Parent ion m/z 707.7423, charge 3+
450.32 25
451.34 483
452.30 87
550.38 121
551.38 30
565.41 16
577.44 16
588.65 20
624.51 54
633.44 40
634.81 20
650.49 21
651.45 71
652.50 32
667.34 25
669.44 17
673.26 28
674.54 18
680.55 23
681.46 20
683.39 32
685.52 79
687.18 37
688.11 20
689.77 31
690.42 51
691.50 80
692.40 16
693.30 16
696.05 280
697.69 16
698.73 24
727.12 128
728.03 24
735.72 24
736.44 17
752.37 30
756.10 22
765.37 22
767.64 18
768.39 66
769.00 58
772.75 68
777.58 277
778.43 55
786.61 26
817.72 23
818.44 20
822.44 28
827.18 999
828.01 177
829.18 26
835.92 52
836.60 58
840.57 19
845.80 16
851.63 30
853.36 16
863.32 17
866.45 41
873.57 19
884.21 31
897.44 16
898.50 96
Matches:
1. (tmtpro)-FLSLGPFSDTTTVK(tmtpro) (almost certain, 99%)
Formula: C86[13C]14H159N17[15N]4O28 | Error: +1.7 ppm | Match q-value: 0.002 | Protein's organism: Homo sapiens | Measured neutral mass: 2120.205 Da | Order taken from the database: F1-G5, P6-T11
Interpreted peaks: y(1) at 451.34 | y(2) at 550.38 | y(3) at 651.45 | b(5) at 822.44 | y(3)-H2O at 633.44 | b(12)-H2O^2 at 777.58 | b(13)-H2O^2 at 827.18 | b(11)-H2O^2 or y(11)-NH3^2 at 727.12 | y(2) iso1 at 551.38

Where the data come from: The sample under study is from Homo sapiens. Conditions of this sample: material: retina (macular punch inferior to fovea); mixed in multiplex: post-mortem interval 12 h and 18 h, 7 donors; fraction: high pH fraction 35% acetonitrile. Enzyme: trypsin. Peptides were fragmented with CID and the spectra were recorded on Orbitrap Eclipse. Fragment m/z values are accurate only to about 0.5.